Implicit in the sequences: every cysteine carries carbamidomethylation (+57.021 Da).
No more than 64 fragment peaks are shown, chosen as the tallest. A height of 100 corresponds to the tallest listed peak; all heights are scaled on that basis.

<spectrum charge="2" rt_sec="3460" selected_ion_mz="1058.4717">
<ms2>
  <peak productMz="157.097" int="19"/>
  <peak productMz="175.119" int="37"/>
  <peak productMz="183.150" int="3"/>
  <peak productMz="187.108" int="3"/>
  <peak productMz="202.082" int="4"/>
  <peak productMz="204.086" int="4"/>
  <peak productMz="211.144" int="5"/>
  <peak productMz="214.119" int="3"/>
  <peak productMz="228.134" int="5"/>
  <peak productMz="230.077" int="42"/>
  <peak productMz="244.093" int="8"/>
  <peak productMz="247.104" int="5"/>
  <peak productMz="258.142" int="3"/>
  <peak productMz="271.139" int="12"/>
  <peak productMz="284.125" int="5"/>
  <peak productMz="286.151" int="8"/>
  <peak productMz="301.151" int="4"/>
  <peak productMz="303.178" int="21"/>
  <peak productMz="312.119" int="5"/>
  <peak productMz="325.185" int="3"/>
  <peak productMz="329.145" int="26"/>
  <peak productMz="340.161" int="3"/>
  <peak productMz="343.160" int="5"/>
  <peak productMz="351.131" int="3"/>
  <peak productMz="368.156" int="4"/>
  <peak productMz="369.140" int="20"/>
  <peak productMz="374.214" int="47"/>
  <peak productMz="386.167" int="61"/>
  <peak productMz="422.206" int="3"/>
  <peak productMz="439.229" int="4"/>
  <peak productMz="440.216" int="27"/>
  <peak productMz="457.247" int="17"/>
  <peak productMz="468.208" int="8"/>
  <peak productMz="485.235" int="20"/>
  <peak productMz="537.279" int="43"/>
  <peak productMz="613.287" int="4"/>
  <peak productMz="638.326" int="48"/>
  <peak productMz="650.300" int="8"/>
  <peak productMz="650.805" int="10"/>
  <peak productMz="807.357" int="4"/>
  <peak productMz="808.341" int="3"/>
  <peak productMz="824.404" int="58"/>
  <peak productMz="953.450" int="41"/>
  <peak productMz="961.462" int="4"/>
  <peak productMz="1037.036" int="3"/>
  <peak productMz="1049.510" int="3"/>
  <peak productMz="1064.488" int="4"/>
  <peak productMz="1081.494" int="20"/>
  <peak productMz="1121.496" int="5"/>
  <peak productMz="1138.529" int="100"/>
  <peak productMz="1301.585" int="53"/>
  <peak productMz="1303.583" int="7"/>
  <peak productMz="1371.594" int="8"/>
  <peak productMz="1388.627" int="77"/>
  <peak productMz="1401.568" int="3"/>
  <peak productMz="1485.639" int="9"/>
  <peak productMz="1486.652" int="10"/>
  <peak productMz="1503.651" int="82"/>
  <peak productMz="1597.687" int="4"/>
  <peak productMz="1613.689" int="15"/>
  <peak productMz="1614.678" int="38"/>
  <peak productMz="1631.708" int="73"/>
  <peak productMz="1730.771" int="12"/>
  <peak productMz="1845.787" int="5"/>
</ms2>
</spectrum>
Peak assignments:
y1+ +R: 175.119
y2+ +Q: 303.178
y3+ +A: 374.214
y4+ +Y: 537.279
y5+ +T: 638.326
y6+ +W: 824.404
y7+ +E: 953.450
y8+ +Q: 1081.494
y9+ +G: 1138.529
y10+ +Y: 1301.585
y11+ +S: 1388.627
y12+ +D: 1503.651
y13+ +Q: 1631.708
y14+ +V: 1730.771
y15+ +D: 1845.787
b2+ +GV: 157.097
b3+ +N: 271.139
b4+ +D: 386.167
b5+ +V: 485.235
b6+ +Q: 613.287
y2-NH3+: 286.151
y8-NH3+: 1064.488
y9-NH3+: 1121.496
y11-NH3+: 1371.594
y12-H2O+: 1485.639
y13-H2O+: 1613.689
y13-NH3+: 1614.678
y13-H2O++: 807.357
b4-H2O+: 368.156
b4-NH3+: 369.140
b5-NH3+: 468.208
int. ND-CO: 202.082
int. VN: 214.119
int. VQ: 228.134
int. ND: 230.077
int. QD: 244.093
int. VND: 329.145
int. DVQ: 343.160
y12-H2O+ isotope: 1486.652
Likeliest peptide: GVNDVQDSYGQEWTYAQR 99%
Modifications: none
Formula: C91H130N26O33
Calculated monoisotopic mass: 2114.9294 Da
Error: -0.2 ppm
Explained intensity: 88%
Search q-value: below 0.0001
Residues the ladder does not order: G1-V2

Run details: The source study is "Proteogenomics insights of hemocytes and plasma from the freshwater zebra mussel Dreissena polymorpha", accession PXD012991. Biological source: Dreissena polymorpha. Protease: trypsin. Run on Q Exactive.